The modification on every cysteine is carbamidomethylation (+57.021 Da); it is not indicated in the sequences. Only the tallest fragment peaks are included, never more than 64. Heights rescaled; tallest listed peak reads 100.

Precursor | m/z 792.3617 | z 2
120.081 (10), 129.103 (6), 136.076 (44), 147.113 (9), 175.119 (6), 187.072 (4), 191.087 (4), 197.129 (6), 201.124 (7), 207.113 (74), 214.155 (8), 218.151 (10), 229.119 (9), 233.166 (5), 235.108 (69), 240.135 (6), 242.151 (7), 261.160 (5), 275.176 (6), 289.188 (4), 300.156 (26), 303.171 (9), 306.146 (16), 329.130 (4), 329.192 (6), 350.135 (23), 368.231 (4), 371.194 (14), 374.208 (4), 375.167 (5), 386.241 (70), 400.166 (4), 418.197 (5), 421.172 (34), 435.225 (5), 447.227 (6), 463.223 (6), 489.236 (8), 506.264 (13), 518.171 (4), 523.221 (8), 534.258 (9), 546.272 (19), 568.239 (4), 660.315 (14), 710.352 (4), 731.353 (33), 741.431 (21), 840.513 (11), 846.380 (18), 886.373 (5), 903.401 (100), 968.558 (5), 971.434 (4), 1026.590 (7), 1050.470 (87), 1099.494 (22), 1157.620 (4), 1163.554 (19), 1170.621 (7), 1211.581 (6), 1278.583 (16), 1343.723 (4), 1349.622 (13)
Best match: AYADLFGDANCPAAK
Probability correct: 99%
Runners-up: none found
PTMs: only the fixed ones; Molecular formula: C69H102N18O23S; Theoretical neutral mass: 1582.7086 Da; Intensity explained: 80%; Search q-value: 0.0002; Source protein: ABC transporter-binding protein (SRIMR7_25510, A0ABY3Z5F7); Position in protein: 243-257; Residues whose order the peaks leave open: A1-Y2
Ions assigned: [(120.081, "imm F"), (129.103, "y_1-H2O+"), (136.076, "imm Y"), (147.113, "y_1+"), (187.072, "AD internal"), (201.124, "y_2-NH3+"), (207.113, "a_2+"), (218.151, "y_2+"), (229.119, "DL internal"), (233.166, "LF-CO internal"), (235.108, "b_2+"), (240.135, "PAA internal"), (261.160, "LF internal"), (289.188, "y_3+"), (300.156, "ADL internal"), (306.146, "b_3+"), (329.130, "CPA internal"), (350.135, "YAD internal"), (368.231, "y_4-H2O+"), (386.241, "y_4+"), (400.166, "CPAA internal"), (421.172, "b_4+"), (447.227, "ADLF internal"), (463.223, "YADL internal"), (506.264, "a_5+"), (534.258, "b_5+"), (546.272, "y_5+"), (660.315, "y_6+"), (731.353, "y_7+"), (846.380, "y_8+"), (886.373, "y_9-NH3+"), (903.401, "y_9+"), (1050.470, "y_10+"), (1163.554, "y_11+"), (1278.583, "y_12+"), (1349.622, "y_13+")]

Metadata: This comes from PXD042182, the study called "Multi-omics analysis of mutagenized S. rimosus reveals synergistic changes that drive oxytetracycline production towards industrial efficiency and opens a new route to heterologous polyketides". Sample species: Streptomyces rimosus subsp. rimosus. Peptides were generated by digestion with trypsin. The measurements were made on Q Exactive HF. Charge deconvolution was applied to those fragments whose charge was readable.